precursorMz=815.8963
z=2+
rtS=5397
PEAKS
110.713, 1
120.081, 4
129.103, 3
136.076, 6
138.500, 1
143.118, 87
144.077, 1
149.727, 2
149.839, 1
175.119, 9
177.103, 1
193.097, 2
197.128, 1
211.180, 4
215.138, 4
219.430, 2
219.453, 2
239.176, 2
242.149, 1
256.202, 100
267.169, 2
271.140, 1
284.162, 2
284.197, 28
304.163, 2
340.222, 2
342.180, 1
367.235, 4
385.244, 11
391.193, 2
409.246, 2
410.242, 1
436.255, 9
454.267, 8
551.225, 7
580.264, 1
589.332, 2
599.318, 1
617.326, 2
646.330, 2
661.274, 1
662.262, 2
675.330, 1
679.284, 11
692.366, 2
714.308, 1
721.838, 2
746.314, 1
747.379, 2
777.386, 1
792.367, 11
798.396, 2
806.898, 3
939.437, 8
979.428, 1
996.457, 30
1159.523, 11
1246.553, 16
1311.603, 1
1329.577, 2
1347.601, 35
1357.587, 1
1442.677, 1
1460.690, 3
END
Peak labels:
- a2, 256.202
- a1, 143.118
- y11, 1347.601
- y8, 996.457
- b2, 284.197
- y10, 1246.553
- y9, 1159.523
- y6, 792.367
- b3, 385.244
- y5, 679.284
- y1, 175.119
- y7, 939.437
- b4-H2O, 454.267
- y4, 551.225
- Y immonium, 136.076
- b3-H2O, 367.235
- internal LT, 215.138
- F immonium, 120.081
- y12, 1460.690
- precursor-H2O++, 806.898
- b5-H2O, 617.326
- y3, 391.193
- y5-NH3, 662.262
- y12-H2O++, 721.838
- y2, 304.163
- b6, 692.366
- y12-H2O, 1442.677
- internal IQ, 242.149
- y8-NH3, 979.428
- y5-H2O, 661.274
- internal LT-H2O, 197.128
- y9++, 580.264
Putative IDs: {"[+57.0215]-LLTSYGFIQC[+57.0215]SER": 0.75}
Measured neutral mass: 1629.778 Da

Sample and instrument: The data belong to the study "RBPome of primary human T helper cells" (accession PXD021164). Organism: Homo sapiens. The proteins had been digested by trypsin. Measured on Q Exactive HF (HCD).